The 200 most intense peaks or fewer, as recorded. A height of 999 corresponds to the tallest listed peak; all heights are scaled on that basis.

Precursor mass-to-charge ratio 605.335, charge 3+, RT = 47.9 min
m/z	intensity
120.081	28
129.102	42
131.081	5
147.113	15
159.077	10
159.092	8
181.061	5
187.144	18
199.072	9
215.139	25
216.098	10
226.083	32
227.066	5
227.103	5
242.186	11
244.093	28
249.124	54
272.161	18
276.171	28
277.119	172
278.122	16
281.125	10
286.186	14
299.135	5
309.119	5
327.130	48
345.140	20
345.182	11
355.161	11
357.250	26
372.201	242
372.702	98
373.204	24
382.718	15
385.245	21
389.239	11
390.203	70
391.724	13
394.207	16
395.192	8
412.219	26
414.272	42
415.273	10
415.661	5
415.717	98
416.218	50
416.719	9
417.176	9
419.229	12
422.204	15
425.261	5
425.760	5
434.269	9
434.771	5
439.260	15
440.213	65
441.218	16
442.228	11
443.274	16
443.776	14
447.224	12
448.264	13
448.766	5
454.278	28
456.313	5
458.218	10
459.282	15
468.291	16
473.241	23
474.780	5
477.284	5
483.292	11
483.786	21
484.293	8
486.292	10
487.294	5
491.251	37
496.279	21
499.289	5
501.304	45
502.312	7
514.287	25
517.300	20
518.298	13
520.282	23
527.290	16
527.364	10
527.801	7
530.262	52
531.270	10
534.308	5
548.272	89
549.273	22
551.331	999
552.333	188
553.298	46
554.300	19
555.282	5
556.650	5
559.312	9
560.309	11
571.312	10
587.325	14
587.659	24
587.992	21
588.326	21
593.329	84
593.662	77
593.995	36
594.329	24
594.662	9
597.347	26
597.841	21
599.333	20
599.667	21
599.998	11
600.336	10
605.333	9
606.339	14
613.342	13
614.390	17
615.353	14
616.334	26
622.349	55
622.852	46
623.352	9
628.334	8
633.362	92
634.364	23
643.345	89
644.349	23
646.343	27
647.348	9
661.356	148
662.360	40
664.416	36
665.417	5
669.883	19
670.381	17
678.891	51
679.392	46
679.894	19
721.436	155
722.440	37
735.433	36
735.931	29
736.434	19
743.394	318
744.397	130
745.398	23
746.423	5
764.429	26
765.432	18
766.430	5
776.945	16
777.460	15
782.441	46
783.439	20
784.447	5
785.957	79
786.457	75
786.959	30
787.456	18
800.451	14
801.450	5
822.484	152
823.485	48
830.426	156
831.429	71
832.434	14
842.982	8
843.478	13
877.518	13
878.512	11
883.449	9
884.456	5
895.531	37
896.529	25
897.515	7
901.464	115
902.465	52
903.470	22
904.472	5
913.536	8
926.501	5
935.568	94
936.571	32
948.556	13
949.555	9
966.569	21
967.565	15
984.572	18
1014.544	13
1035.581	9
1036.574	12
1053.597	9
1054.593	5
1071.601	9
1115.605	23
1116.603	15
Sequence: ENTLLKTLASPEQLEK (0.99)
PTMs: none
Bonds covered: 14 of 15
Organism: Homo sapiens
Residues whose order the peaks leave open: L14-E15
Fragment matches: 129.102 [y1-H2O]; 147.113 [y1]; 216.098 [a2]; 226.083 [b2-H2O]; 227.066 [b2-NH3]; 244.093 [b2]; 272.161 [int(LAS)]; 327.130 [b3-H2O]; 345.140 [b3]; 355.161 [int(PEQ)]; 372.201 [y6++]; 372.702 [y6++ M+1]; 373.204 [y6++ M+2]; 389.239 [y3]; 391.724 [b7-H2O++]; 414.272 [int(KTLA)]; 415.273 [int(KTLA) M+1]; 415.717 [y7++]; 416.218 [y7++ M+1]; 416.719 [y7++ M+2]; 440.213 [b4-H2O]; 441.218 [b4-H2O M+1]; 442.228 [y8-H2O++]; 448.264 [b8-H2O++]; 448.766 [b8-H2O++ M+1]; 483.786 [b9-H2O++]; 499.289 [y4-H2O]; 517.300 [y4]; 553.298 [b5-H2O]; 554.300 [b5-H2O M+1]; 571.312 [b5]; 599.333 [parent-H2O+++]; 599.667 [parent-H2O+++ M+1]; 599.998 [parent-H2O+++ M+2]; 600.336 [parent-H2O+++ M+3]; 605.333 [parent+++]; 613.342 [y11-H2O++]; 622.349 [y11++]; 622.852 [y11++ M+1]; 623.352 [y11++ M+2]; 628.334 [y5-H2O]; 646.343 [y5]; 647.348 [y5 M+1]; 669.883 [y12-H2O++]; 670.381 [y12-H2O++ M+1]; 678.891 [y12++]; 679.392 [y12++ M+1]; 679.894 [y12++ M+2]; 735.433 [y13++]; 735.931 [y13++ M+1]; 736.434 [y13++ M+2]; 743.394 [y6]; 744.397 [y6 M+1]; 745.398 [y6 M+2]; 776.945 [y14-H2O++]; 782.441 [b7-H2O]; 783.439 [b7-H2O M+1]; 784.447 [b7-H2O M+2]; 785.957 [y14++]; 786.457 [y14++ M+1]; 786.959 [y14++ M+2]; 787.456 [y14++ M+3]; 800.451 [b7]; 801.450 [b7 M+1]; 830.426 [y7]; 831.429 [y7 M+1]; 832.434 [y7 M+2]; 842.982 [y15++]; 843.478 [y15++ M+1]; 883.449 [y8-H2O]; 884.456 [y8-H2O M+1]; 895.531 [b8-H2O]; 896.529 [b8-H2O M+1]; 901.464 [y8]; 902.465 [y8 M+1]; 903.470 [y8 M+2]; 904.472 [y8 M+3]; 913.536 [b8]; 966.569 [b9-H2O]; 967.565 [b9-H2O M+1]; 984.572 [b9]; 1014.544 [y9]; 1053.597 [b10-H2O]; 1054.593 [b10-H2O M+1]; 1071.601 [b10]; 1115.605 [y10]; 1116.603 [y10 M+1]

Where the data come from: Material from Homo sapiens was analysed. Digested with trypsin. Fragmentation type: HCD.